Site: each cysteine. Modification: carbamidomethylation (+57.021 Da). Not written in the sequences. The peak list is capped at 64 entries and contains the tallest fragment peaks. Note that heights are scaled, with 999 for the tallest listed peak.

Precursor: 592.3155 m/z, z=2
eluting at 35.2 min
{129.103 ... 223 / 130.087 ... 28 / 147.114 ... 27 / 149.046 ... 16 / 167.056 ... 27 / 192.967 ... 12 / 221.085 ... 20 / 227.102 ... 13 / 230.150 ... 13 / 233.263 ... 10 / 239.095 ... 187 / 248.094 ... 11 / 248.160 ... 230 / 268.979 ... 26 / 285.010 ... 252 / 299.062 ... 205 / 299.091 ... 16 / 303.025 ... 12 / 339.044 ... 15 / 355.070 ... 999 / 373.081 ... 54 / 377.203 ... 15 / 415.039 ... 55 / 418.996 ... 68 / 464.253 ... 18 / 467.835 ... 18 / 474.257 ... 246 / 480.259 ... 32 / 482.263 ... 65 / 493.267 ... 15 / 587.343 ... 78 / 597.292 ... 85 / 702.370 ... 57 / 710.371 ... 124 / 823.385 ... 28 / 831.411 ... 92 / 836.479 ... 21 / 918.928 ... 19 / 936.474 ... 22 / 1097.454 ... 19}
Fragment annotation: 147.114 = y_1, 248.160 = y_2, 377.203 = y_3, 474.257 = y_4, 587.343 = y_5, 702.370 = y_6, 831.411 = y_7, 480.259 = y_8(2+), 482.263 = b_4, 597.292 = b_5, 710.371 = b_6, 936.474 = b_8, 129.103 = y_1-H2O, 130.087 = y_1-NH3, 230.150 = y_2-H2O, 464.253 = b_4-H2O
Proposed sequence: (pyro)-QIKEDIPETK, very strong, 99%
Mods: cyclisation to pyroglutamate on the N-terminus; Elemental formula: C52H86N12O19; Precursor error: +2.7 ppm; Cleavages seen: 8 of 9; Protein match: N-myc-interactor (NMI, Q13287); Organism: Homo sapiens; Measured neutral mass: 1182.616 Da

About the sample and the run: The origin of the sample is Homo sapiens. The fragments were produced by HCD.